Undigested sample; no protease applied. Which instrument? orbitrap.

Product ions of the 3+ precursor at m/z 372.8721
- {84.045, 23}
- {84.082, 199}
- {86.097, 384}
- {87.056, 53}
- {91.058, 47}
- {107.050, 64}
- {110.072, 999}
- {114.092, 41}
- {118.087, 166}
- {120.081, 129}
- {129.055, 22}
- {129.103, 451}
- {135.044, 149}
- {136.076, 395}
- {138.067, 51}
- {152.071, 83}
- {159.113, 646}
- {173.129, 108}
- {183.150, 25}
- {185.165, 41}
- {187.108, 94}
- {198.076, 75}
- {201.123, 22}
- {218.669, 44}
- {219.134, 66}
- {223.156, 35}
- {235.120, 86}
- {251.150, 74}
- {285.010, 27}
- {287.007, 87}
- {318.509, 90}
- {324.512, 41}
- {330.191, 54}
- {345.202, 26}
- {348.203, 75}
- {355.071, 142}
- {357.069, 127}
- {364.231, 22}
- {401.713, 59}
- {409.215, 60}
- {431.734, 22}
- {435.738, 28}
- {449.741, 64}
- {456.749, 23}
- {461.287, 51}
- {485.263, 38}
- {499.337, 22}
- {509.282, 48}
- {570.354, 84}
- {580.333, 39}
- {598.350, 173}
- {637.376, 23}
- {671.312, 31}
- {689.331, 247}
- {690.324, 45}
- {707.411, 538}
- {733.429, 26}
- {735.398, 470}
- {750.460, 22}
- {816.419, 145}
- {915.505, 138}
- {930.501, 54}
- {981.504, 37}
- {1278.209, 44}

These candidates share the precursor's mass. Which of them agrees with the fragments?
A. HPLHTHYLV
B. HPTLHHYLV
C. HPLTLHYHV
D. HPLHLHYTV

(D)

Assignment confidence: confident, 99%
Interpreted peaks:
imm. L/I 86.097
imm. H 110.072
y(1) 118.087
imm. Y 136.076
y(2)-H2O 201.123
y(2) 219.134
b(2) 235.120
b(3)-H2O 330.191
b(3) 348.203
b(7)^2 449.741
PLHL internal 461.287
b(4) 485.263
a(5) 570.354
b(5)-H2O 580.333
b(5) 598.350
a(6) 707.411
b(6) 735.398
b(8)-H2O 981.504